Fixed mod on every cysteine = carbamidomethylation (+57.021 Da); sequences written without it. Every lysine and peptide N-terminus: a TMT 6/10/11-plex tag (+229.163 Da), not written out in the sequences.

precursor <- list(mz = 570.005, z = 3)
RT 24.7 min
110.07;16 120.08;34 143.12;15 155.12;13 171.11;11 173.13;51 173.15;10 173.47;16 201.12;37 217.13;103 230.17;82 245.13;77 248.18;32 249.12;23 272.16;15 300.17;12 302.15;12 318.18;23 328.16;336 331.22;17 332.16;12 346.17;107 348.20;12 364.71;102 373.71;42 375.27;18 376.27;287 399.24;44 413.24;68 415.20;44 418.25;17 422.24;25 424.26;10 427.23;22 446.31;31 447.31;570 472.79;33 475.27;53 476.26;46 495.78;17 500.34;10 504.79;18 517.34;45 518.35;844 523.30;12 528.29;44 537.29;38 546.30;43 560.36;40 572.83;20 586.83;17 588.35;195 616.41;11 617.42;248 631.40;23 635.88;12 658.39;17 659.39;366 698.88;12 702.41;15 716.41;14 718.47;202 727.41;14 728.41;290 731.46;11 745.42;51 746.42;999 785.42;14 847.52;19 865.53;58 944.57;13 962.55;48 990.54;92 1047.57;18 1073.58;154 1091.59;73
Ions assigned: y1 at 376.27; y2 at 447.31; y3 at 518.35; y4 at 617.42; y6 at 865.53; b1 at 331.22; b2 at 418.25; b3 at 475.27; b4 at 588.35; b5 at 659.39; b6 at 746.42; b8 at 990.54; b9 at 1091.59; y3-H2O at 500.34; y6-H2O at 847.52; y6-H2O++ at 424.26; y7-H2O at 944.57; y7-H2O++ at 472.79; b6-H2O at 728.41; b9-H2O at 1073.58; a4 at 560.36; a5 at 631.40; a8 at 962.55; internal-GL-CO at 143.12; internal-GL at 171.11; internal-TV-CO at 173.13; internal-TV at 201.12; internal-PF-CO at 217.13; internal-PF at 245.13; internal-FT at 249.12; internal-LAS at 272.16; internal-PFT-H2O at 328.16; internal-SPF at 332.16; internal-PFT at 346.17; imm. F at 120.08; tag ion at 230.17
Proposed peptides:
1. TSGLASPFTVAAK (99%)
Mods: only the fixed ones
Chemical formula: C72[13C]8H132N16[15N]2O22
Intensity explained: 81%
Protein: Amino acid permease-like protein (CTHT_0021660, G0S3L2)
Protein positions: 315-327
Species: Chaetomium thermophilum
Observed mass: 1706.993 Da

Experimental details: The sample was obtained from Thermochaetoides thermophila. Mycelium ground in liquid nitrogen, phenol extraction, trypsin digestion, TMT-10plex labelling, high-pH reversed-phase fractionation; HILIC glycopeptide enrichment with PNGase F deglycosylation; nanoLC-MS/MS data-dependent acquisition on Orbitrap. Experimental condition: strain: CGMCC 3.17990; material: mycelium; medium: CCM medium; time: 3 days growth; temperature: 30, 50 and 55 °C mixed in one TMT set; fraction: 7. Peptides were produced with trypsin as the protease. MS instrument: Q Exactive Plus | fragmentation: HCD.